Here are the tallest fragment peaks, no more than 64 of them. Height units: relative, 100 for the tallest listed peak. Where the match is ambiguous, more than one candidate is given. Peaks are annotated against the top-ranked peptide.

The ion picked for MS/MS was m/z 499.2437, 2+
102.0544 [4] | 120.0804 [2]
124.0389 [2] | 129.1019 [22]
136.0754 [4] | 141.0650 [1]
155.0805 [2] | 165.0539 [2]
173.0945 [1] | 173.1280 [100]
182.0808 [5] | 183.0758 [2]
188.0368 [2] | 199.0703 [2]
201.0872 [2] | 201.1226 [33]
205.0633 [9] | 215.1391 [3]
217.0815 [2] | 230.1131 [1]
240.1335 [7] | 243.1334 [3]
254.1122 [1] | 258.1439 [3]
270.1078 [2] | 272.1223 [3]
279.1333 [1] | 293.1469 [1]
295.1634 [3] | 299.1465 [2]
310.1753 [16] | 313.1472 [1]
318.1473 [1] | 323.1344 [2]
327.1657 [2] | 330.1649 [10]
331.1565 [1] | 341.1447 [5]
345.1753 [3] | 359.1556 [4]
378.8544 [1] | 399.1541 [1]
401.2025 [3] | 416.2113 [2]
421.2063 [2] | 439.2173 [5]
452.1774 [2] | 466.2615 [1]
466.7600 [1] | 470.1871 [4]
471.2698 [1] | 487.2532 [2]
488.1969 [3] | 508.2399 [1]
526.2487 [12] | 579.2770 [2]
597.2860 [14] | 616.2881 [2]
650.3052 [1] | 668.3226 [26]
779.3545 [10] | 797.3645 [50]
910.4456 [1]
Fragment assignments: 182.0808 y(1) +Y | 310.1753 y(2) +K | 439.2173 y(3) +E | 526.2487 y(4) +S | 597.2860 y(5) +A | 299.1465 y(5)++ | 668.3226 y(6) +A | 797.3645 y(7) +E | 910.4456 y(8) +L | 201.1226 b(2) +SL | 330.1649 b(3) +E | 401.2025 b(4) +A | 293.1469 y(2)-NH3 | 421.2063 y(3)-H2O | 508.2399 y(4)-H2O | 579.2770 y(5)-H2O | 779.3545 y(7)-H2O | 173.1280 a(2) | 183.0758 int(EA-H2O) | 199.0703 int(SE-H2O) | 201.0872 int(EA) | 215.1391 int(LE-CO) | 217.0815 int(SE) | 230.1131 int(AAS) | 240.1335 int(EK-H2O) | 243.1334 int(LE) | 254.1122 int(EAA-H2O) | 258.1439 int(EK) | 272.1223 int(EAA) | 327.1657 int(SEK-H2O) | 345.1753 int(SEK) | 359.1556 int(EAAS) | 416.2113 int(ASEK) | 102.0544 immonium E | 136.0754 immonium Y
Interpretation: SLEAASEKY
Estimated probability: 99%
Lower-ranked matches: none
Modifications: none; Elemental formula: C43H68N10O17; Explained intensity: 81%; Protein: Tropomyosin alpha-4 chain (TPM4, P67936); Position in protein: 170-178; Species: Homo sapiens; Order taken from the database: none

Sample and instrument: Species of origin: Homo sapiens. Dissociation method: HCD.